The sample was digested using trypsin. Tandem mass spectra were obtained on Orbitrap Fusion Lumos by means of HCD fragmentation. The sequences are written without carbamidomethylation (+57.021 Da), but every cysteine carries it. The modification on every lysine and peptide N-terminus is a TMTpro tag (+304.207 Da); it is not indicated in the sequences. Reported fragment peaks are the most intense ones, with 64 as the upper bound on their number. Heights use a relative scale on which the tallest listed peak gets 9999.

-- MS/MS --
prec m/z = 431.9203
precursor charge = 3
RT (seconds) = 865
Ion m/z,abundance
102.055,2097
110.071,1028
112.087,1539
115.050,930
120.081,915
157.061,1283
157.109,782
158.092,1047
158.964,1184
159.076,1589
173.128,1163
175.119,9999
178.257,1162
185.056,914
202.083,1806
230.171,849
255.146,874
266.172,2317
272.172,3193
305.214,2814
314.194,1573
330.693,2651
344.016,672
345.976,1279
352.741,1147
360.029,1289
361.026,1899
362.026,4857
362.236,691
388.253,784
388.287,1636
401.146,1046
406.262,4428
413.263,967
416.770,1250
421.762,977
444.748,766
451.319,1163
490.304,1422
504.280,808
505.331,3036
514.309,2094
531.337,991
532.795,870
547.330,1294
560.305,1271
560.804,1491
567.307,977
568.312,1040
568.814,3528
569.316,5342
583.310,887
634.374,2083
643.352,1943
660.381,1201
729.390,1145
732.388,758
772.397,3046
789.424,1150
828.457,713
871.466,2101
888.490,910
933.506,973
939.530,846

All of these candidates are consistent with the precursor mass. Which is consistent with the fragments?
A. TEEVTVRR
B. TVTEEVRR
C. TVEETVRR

Pick C, TVEETVRR. Matched b and y fragment ions: 6 for A, 6 for B and 11 for C.

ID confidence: high
Peak labels:
102.06,Imm-E
112.09,Imm-R-17
157.11,y1-18
158.09,y1-17
175.12,y1
266.17,y4(2+)
305.21,whole tag
314.19,y2-17
330.69,y5(2+)
406.26,b1
413.26,y3-17
444.75,y7(2+)
505.33,b2
514.31,y4-17
531.34,y4
634.37,b3
643.35,y5-17
660.38,y5
772.40,y6-17
789.42,y6
871.47,y7-17
888.49,y7